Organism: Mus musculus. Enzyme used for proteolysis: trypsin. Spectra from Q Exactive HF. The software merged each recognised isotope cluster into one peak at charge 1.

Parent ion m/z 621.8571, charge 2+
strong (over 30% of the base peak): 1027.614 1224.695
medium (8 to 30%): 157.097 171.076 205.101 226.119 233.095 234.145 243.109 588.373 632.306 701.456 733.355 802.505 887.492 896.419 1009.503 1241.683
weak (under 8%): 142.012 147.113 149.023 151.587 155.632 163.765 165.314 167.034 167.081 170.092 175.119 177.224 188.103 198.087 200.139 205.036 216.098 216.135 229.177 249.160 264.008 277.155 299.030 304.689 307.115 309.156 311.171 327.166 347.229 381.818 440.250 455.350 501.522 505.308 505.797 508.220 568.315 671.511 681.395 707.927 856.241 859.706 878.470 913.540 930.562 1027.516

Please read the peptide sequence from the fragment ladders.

The precursor appears at m/z 621.8571 with charge 2+; its neutral mass is 1241.700 Da.

y series (read from the C-terminus; start 19.018, water plus a proton):
y1 147.113: +128.095 = K
y2 234.145: +87.032 = S
y3 347.229: +113.084 = L/I
y5 588.373: +241.144 = possibly L/I + Q
y6 701.456: +113.083 = L/I
y7 802.505: +101.049 = T
y8 930.562: +128.057 = Q
y9 1027.614: +97.052 = P
Taking the last y ion from MH+ leaves 215.09 = possibly N + T, or Q + S

Reading, N- to C-terminus: [215.09]PQTL[241.144]LSK (unresolved stretches are given as masses). Mass does not tell L from I, so L stands for either.

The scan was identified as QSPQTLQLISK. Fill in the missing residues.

Gap 215.09 -> QS (215.091)
Gap 241.144 -> QL (241.143)
Calculated mass 1241.698 Da; observed 1241.700 Da.

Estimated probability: 0.99
Explained peaks:
y1: 147.113
a2: 188.103
b2-H2O: 198.087
b2: 216.098
y2-H2O: 216.135
y2: 234.145
int(PQT-H2O): 309.156
int(PQT): 327.166
y3: 347.229
int(PQTL): 440.250
y9-H2O^2: 505.308
y9-NH3^2: 505.797
y5: 588.373
int(PQTLQL): 681.395
y6: 701.456
y7: 802.505
b8-H2O: 878.470
y8-NH3: 913.540
y8: 930.562
y9: 1027.614